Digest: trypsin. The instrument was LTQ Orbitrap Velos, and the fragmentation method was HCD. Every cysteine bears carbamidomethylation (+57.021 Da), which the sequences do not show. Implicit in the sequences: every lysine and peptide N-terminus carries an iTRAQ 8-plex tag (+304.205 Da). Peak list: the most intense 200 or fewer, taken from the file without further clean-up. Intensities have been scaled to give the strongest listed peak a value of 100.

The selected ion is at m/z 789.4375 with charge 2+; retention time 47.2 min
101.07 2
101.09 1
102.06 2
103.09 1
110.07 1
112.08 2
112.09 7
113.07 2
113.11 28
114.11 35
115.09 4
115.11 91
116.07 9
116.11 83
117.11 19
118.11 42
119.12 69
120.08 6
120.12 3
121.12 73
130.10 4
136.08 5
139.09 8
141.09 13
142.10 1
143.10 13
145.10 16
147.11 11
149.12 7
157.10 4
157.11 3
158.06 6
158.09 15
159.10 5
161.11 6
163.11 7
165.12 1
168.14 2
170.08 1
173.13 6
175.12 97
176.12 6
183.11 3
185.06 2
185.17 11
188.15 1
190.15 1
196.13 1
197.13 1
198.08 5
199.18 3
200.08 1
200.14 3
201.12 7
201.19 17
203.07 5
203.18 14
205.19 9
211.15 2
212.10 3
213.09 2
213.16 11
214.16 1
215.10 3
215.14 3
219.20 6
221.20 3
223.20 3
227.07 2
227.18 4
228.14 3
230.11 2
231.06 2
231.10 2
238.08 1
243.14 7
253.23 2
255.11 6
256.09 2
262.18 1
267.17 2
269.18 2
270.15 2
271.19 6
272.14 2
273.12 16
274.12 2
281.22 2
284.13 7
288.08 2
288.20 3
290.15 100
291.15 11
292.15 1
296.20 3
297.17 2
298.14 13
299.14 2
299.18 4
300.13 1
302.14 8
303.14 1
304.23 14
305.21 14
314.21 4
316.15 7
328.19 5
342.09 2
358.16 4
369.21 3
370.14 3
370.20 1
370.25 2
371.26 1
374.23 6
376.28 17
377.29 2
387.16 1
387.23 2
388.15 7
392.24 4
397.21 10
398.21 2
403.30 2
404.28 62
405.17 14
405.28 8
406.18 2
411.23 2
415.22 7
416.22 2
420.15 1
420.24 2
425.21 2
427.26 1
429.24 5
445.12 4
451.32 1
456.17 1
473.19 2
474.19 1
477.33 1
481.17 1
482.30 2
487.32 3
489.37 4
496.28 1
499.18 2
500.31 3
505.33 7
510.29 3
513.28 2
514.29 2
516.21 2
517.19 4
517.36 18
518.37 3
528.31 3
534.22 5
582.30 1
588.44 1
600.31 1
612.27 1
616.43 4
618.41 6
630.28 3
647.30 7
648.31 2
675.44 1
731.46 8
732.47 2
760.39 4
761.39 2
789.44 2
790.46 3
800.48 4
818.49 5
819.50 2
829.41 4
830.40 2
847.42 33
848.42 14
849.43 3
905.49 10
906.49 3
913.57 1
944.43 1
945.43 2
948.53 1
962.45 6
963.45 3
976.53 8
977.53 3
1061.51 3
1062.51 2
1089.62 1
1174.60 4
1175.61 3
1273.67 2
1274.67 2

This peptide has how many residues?
Number of residues: 11.

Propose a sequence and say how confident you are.
VLVDSLLEDDR (near certain)

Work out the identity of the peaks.
290.15 y2 | 175.12 y1 | 115.11 tag reporter | 116.11 tag reporter | 121.12 tag reporter | 119.12 tag reporter | 404.28 b1 | 118.11 tag reporter | 114.11 tag reporter | 847.42 y7 | 113.11 tag reporter | 117.11 tag reporter | 517.36 b2 | 376.28 a1 | 273.12 y2-NH3 | 158.09 y1-NH3 | 405.17 y3 | 305.21 intact tag | 848.42 y7 M+1 | 298.14 internal-DSL-H2O | 291.15 y2 M+1 | 185.17 internal-LV-CO | 213.16 internal-LV | 405.28 b1 M+1 | 302.14 internal-VDS | 731.46 b4 | 316.15 internal-DSL | 415.22 internal-LVDS | 284.13 internal-VDS-H2O | 201.12 internal-SL | 112.09 immonium R-NH3 | 388.15 y3-NH3 | 243.14 internal-LE | 647.30 y5 | 176.12 y1 M+1 | 173.13 internal-SL-CO | 962.45 y8 | 203.07 internal-DS | 328.19 internal-LVD | 818.49 b5 | 429.24 internal-DSLL | 534.22 y4 | 616.43 b3 | 800.48 b5-H2O | 314.21 internal-SLL | 489.37 a2 | 760.39 y6 | 358.16 internal-LED | 1174.60 y10 | 227.18 internal-LL | 829.41 y7-H2O | 517.19 y4-NH3 | 215.14 internal-LE-CO | 157.11 y1-H2O | 215.10 internal-VD | 183.11 internal-SL-H2O | 1061.51 y9 | 630.28 y5-NH3 | 518.37 b2 M+1 | 199.18 internal-LL-CO | 963.45 y8 M+1 | 1175.61 y10 M+1 | 849.43 y7 M+2 | 120.12 tag reporter | 296.20 internal-SLL-H2O | 272.14 y2-H2O | 299.14 internal-DSL-H2O M+1 | 648.31 y5 M+1 | 830.40 y7-H2O M+1 | 185.06 internal-DS-H2O | 406.18 y3 M+1 | 1062.51 y9 M+1 | 732.47 b4 M+1 | 231.06 internal-DD | 473.19 internal-LEDD | 102.06 immonium E | 274.12 y2-NH3 M+1 | 377.29 a1 M+1 | 761.39 y6 M+1 | 789.44 precursor^2 | 416.22 internal-LVDS M+1 | 516.21 y4-H2O | 819.50 b5 M+1 | 588.44 a3 | 913.57 b6-H2O | 214.16 internal-LV M+1 | 387.16 y3-H2O | 292.15 y2 M+2 | 303.14 internal-VDS M+1 | 474.19 internal-LEDD M+1 | 944.43 y8-H2O

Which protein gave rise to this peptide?
Nucleoporin 205 (Nup205, A0A8I5ZJ67, Rattus norvegicus), residues 1565 to 1575.